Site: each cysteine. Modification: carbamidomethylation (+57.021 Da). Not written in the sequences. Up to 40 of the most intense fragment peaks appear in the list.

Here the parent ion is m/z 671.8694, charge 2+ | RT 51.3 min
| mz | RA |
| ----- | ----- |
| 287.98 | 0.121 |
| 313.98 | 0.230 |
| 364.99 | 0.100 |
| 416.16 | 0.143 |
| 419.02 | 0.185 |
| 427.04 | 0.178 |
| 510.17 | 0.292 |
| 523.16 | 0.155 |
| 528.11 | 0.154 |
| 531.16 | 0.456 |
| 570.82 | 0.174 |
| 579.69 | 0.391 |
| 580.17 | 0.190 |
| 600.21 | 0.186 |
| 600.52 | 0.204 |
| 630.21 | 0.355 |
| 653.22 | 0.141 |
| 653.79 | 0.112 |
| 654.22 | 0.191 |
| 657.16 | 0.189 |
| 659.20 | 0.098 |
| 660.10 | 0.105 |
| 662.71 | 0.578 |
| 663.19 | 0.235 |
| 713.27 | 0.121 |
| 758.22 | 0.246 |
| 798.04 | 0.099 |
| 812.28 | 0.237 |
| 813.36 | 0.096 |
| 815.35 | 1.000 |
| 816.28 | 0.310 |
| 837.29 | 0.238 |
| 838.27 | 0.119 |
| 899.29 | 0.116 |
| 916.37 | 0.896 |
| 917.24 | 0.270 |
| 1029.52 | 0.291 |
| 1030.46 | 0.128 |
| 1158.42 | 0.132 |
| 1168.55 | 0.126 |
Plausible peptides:
  IAELTGQVDQLR 99%
Precursor mass error: -0.7 ppm; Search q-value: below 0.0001; Order not shown by the fragments: I1-A2
Labelled peaks:
m/z 815.35: y7
m/z 916.37: y8
m/z 662.71: precursor-H2O++
m/z 531.16: y4
m/z 579.69: y10++
m/z 630.21: y5
m/z 816.28: y7 isotope
m/z 510.17: b5-H2O
m/z 1029.52: y9
m/z 917.24: y8 isotope
m/z 758.22: y6
m/z 812.28: b8
m/z 313.98: b3
m/z 427.04: b4
m/z 570.82: y10-H2O++
m/z 528.11: b5
m/z 416.16: y3
m/z 1158.42: y10
m/z 1030.46: y9 isotope
m/z 1168.55: b11
m/z 287.98: y2
m/z 713.27: b7
m/z 899.29: y8-NH3 or a9
m/z 813.36: b8 isotope

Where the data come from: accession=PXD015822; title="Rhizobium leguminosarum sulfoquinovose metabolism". The sample derives from Rhizobium cf. leguminosarum. Protease for the digest: trypsin. Acquisition: CID on LTQ Orbitrap Elite. Fragment m/z values are accurate only to about 0.5.